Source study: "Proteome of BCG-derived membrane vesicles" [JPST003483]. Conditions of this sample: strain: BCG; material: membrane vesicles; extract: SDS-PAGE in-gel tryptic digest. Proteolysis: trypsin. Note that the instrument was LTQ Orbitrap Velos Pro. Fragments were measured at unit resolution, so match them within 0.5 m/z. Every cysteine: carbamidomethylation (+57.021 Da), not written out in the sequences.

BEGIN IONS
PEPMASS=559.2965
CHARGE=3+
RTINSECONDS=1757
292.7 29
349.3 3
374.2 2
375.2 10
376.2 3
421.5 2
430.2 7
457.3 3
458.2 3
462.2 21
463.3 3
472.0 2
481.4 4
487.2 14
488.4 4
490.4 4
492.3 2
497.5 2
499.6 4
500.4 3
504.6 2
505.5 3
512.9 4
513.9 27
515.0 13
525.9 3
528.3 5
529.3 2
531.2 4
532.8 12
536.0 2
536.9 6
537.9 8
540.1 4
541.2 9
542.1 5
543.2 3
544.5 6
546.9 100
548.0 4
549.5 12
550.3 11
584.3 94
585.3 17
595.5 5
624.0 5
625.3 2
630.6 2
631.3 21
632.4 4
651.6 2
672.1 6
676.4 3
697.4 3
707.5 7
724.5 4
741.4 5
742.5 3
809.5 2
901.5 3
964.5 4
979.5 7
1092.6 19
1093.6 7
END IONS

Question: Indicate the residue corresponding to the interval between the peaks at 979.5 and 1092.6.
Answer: Gap: 113.1 | Match: leucine or isoleucine (L/I) | Residue mass: 113.1

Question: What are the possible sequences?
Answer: KVYAPFESGLPGPTGR
Assignment confidence: 99%

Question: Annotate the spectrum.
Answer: b10(2+) 546.9, y6 584.3, y6(2+) 292.7, b4 or b8(2+) 462.2, b10 1092.6, y6 isotope 585.3, y5 487.2, b10 isotope 1093.6, y4 430.2, b9 979.5, b12(2+) 624.0, b9(2+) 490.4, y7 697.4

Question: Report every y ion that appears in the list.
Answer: y4, y5, y6 and y7.

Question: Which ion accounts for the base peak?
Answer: The ion b10(2+) accounts for m/z 546.9: the first 10 residues (KVYAPFESGL), charge 2+.

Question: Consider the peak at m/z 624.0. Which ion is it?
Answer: The annotation at m/z 624.0 is b12(2+), which stands for the first 12 residues (KVYAPFESGLPG), charge 2+.